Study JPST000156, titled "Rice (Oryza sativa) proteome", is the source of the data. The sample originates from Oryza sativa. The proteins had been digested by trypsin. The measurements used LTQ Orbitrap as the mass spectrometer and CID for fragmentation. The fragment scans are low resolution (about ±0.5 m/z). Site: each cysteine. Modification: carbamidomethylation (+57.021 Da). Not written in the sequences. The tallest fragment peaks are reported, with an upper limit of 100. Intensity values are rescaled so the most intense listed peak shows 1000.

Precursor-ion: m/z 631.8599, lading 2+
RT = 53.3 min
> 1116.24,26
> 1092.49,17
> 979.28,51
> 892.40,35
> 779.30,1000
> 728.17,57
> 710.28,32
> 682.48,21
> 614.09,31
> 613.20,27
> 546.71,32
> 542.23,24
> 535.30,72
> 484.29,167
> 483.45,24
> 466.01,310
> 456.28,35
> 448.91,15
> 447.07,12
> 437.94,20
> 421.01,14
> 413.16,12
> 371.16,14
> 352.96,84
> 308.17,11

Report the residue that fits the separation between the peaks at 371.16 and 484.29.
The observed gap, 113.13, agrees with the residue mass of leucine or isoleucine (L/I), 113.08.

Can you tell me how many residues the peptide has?
11 residues in total.

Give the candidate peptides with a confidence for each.
GILSIPFPYQK [99%]

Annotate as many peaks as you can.
779.30 (y6), 466.01 (b5-18), 484.29 (b5), 352.96 (b4-18), 535.30 (y4), 728.17 (b7), 979.28 (y8), 892.40 (y7), 456.28 (a5), 710.28 (b7-18), 546.71 (y9^2), 682.48 (y5), 371.16 (b4)

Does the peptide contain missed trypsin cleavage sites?
None present.

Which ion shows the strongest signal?
That peak, m/z 779.30, is y6: the last 6 residues (PFPYQK), charge 1+.

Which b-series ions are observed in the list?
b4, b5 and b7.